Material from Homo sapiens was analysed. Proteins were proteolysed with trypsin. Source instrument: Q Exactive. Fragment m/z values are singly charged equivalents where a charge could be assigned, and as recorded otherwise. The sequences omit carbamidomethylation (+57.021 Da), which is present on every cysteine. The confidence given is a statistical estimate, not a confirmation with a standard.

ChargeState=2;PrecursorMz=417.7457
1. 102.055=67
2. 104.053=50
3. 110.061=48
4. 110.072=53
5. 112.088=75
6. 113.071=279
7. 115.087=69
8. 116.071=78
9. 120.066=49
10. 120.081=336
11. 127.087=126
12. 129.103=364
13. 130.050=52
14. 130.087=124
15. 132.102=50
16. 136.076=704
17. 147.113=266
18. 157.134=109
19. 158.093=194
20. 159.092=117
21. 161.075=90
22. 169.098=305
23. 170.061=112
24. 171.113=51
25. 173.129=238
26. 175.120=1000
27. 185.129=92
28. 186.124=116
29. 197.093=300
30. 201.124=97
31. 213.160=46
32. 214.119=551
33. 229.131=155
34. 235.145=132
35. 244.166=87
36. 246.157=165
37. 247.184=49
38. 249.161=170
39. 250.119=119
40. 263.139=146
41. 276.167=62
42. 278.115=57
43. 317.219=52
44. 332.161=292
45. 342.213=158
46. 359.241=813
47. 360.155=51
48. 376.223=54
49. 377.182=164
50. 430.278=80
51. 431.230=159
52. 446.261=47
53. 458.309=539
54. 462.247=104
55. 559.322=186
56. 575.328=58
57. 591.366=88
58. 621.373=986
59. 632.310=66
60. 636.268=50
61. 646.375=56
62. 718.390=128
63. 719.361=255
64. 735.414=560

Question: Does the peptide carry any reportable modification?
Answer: No reportable modification.

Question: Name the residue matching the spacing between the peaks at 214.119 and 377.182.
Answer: The difference is 163.063, which corresponds to tyrosine (Y), residue mass 163.063.

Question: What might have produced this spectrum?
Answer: VNYVLAR
Chance of being right: 99%

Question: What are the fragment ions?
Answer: R-NH3 immonium (112.088), Y immonium (136.076), internal-LA-CO (157.134), y1-NH3 (158.093), y1 (175.120), internal-LA (185.129), a2 (186.124), b2-NH3 (197.093), internal-VL (213.160), b2 (214.119), y2-NH3 (229.131), internal-YV-CO (235.145), y2 (246.157), internal-NY-CO (250.119), internal-YV (263.139), internal-NY (278.115), y3-NH3 (342.213), y3 (359.241), b3-NH3 (360.155), internal-YVL (376.223), b3 (377.182), y4 (458.309), y5 (621.373), y6-NH3 (718.390), y6 (735.414)

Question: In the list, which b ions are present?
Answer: b2 and b3.

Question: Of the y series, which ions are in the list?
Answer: y1, y2, y3, y4, y5 and y6.